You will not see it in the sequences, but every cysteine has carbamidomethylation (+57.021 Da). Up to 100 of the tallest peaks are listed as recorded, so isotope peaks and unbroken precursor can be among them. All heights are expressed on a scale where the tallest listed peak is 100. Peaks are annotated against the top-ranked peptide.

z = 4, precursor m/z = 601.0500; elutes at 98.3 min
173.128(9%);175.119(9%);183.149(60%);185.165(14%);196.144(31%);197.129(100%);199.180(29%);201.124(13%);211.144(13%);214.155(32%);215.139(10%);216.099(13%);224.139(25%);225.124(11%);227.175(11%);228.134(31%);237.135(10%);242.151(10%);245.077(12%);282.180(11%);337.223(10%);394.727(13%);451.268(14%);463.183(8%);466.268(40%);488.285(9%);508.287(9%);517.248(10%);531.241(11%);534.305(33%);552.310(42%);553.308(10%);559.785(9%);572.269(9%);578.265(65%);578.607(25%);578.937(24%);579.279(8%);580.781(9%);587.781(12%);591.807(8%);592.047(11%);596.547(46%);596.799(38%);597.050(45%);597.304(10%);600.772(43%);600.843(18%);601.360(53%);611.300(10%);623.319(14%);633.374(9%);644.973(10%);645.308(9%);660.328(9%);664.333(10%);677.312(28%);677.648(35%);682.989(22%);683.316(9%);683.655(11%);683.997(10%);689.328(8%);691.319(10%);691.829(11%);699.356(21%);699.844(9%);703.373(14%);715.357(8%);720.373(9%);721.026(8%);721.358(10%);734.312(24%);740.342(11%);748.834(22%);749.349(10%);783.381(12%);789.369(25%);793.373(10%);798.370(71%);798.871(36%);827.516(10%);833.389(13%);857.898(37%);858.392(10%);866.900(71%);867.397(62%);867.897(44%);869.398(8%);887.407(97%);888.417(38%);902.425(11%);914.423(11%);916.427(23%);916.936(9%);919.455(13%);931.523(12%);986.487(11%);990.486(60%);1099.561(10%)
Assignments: 173.128 = int TV-CO, 183.149 = int PL-CO, 197.129 = int VP, 199.180 = int LI-CO, 201.124 = int TV, 211.144 = int PL, 214.155 = a2, 216.099 = int NT, 224.139 = b2-H2O, 225.124 = b2-NH3, 227.175 = int LI, 228.134 = int IN, 237.135 = int VH, 242.151 = b2, 245.077 = int DE, 337.223 = b3-H2O, 394.727 = b7-H2O^2+, 451.268 = b4-H2O, 552.310 = b5-H2O, 553.308 = b5-H2O isotope, 578.265 = y14^3+, 596.547 = precursor-H2O^4+, 596.799 = precursor-NH3^4+, 597.050 = precursor-NH3^4+ isotope, 597.304 = precursor-NH3^4+ 2nd isotope, 644.973 = y16^3+, 645.308 = y16^3+ isotope, 682.989 = y17^3+, 699.356 = b12-H2O^2+, 699.844 = b12-NH3^2+, 748.834 = y12^2+, 789.369 = y13-H2O^2+, 798.370 = y13^2+, 798.871 = y13^2+ isotope, 857.898 = y14-H2O^2+, 858.392 = y14-H2O^2+ isotope, 866.900 = y14^2+, 867.397 = y14^2+ isotope, 867.897 = y14^2+ 2nd isotope, 869.398 = y7-H2O, 887.407 = y7, 888.417 = y7 isotope, 916.427 = y15^2+, 916.936 = y15^2+ isotope, 986.487 = y8, 1099.561 = y9
Proposed sequence: QLINTVHVDMLIVPLRDEEE with a calcium ion in place of two protons (+37.947 Da) (unlocalised)
ID confidence: 0.90
Alternative assignments: none close
From protein: Universal stress protein A (uspA, P0AED2)
Protein's organism: Escherichia coli
Precursor neutral mass: 2400.171 Da

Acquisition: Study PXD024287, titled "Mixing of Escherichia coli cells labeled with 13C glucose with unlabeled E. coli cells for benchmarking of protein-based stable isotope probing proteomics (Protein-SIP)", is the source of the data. The sample was sourced from Escherichia coli. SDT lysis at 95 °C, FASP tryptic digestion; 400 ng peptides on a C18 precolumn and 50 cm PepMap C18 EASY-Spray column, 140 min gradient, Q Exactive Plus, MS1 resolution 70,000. Sample details: strain: K-12; material: cell pellet; medium: M9 minimal medium with glucose. Proteolysis was carried out with trypsin. Run on Q Exactive Plus, fragmented with HCD.